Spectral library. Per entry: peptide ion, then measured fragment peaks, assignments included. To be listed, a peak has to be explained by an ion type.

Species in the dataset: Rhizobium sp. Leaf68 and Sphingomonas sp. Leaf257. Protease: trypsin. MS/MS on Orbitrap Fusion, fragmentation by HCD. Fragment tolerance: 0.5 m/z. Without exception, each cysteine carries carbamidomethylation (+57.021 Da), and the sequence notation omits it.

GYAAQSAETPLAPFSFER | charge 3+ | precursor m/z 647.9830
mz[136.1] = 10 imm. Y; mz[175.1] = 11 y(1)
mz[193.1] = 21 a(2); mz[221.0] = 18 b(2)
mz[237.1] = 41 b(5)-H2O(2+); mz[292.1] = 19 b(3)
mz[363.1] = 6 b(4); mz[391.7] = 55 y(6)(2+)
mz[451.2] = 7 y(3); mz[491.3] = 4 b(5)
mz[538.3] = 25 y(4); mz[539.2] = 9 y(4) M+1
mz[582.9] = 4 y(10)(2+); mz[685.3] = 20 y(5)
mz[686.3] = 6 y(5) M+1; mz[778.3] = 4 b(8)
mz[782.4] = 100 y(6); mz[783.4] = 35 y(6) M+1
mz[835.4] = 3 y(7)-H2O; mz[879.3] = 7 b(9)
mz[880.4] = 3 b(9) M+1; mz[966.6] = 6 y(8)
mz[1063.5] = 13 y(9); mz[1064.6] = 4 y(9) M+1
Confidence: 0.99

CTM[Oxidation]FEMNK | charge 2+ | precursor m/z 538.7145
mz[129.2] = 100 y(1)-H2O; mz[133.0] = 36 a(1)
mz[147.0] = 39 y(1); mz[234.1] = 54 a(2)
mz[244.1] = 36 b(2)-H2O or y(2)-NH3; mz[261.2] = 34 y(2)
mz[262.1] = 43 b(2); mz[391.1] = 18 b(3)-H2O
mz[392.2] = 59 y(3); mz[393.1] = 15 y(3) M+1
mz[409.1] = 16 b(3); mz[458.9] = 14 y(7)(2+)
mz[521.3] = 51 y(4); mz[529.8] = 50 parent-H2O(2+)
mz[668.3] = 42 y(5); mz[669.4] = 23 y(5) M+1
mz[685.3] = 14 b(5); mz[815.3] = 31 y(6)
Confidence: 0.99

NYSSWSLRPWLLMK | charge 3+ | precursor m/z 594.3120
mz[129.1] = 20 y(1)-H2O; mz[136.1] = 32 imm. Y
mz[147.1] = 22 y(1); mz[159.1] = 12 imm. W
mz[250.1] = 64 a(2); mz[278.2] = 31 y(2) or b(2)
mz[347.1] = 3 b(3)-H2O; mz[391.3] = 8 y(3)
mz[392.1] = 3 y(3) M+1; mz[572.3] = 14 y(9)(2+)
mz[665.5] = 17 y(10)(2+); mz[709.2] = 34 y(11)(2+)
mz[752.6] = 100 y(12)(2+) or b(12)(2+); mz[787.4] = 8 y(6)
mz[834.2] = 9 y(13)(2+)
Confidence: 0.99